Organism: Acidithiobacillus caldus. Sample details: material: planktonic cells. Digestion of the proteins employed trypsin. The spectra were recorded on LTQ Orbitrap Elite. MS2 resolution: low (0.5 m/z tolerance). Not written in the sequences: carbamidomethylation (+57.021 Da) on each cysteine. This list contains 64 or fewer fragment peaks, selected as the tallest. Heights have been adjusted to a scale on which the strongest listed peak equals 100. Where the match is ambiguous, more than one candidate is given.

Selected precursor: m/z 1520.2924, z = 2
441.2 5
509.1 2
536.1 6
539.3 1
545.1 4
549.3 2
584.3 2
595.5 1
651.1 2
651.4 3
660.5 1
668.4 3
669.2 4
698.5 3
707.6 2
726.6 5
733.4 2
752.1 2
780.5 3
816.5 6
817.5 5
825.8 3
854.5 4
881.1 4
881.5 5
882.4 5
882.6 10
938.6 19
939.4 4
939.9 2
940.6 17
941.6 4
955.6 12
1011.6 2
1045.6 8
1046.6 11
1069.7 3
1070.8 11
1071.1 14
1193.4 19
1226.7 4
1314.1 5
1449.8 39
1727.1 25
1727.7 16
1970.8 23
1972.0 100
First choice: VGQWLLAIGMPFGFYNTVTQGVVSALDR
Confidence: 90%
Lower-ranked matches: none in contention
PTMs: none | Error: +0.5 ppm | From protein: Probable periplasmic serine endoprotease DegP-like (BAE27_11610, A0A1E7YVL6) | Position in protein: 192-219 | Species: Acidithiobacillus caldus | Observed mass: 3038.570 Da
Fragment matches:
ion	m/z
b5	584.3
y6	660.5
y8	816.5
b8	881.5
b9	938.6
b9 isotope	939.4
y10	1045.6
b10	1069.7
y20-H2O^2	1071.1
y16	1727.1
y18	1970.8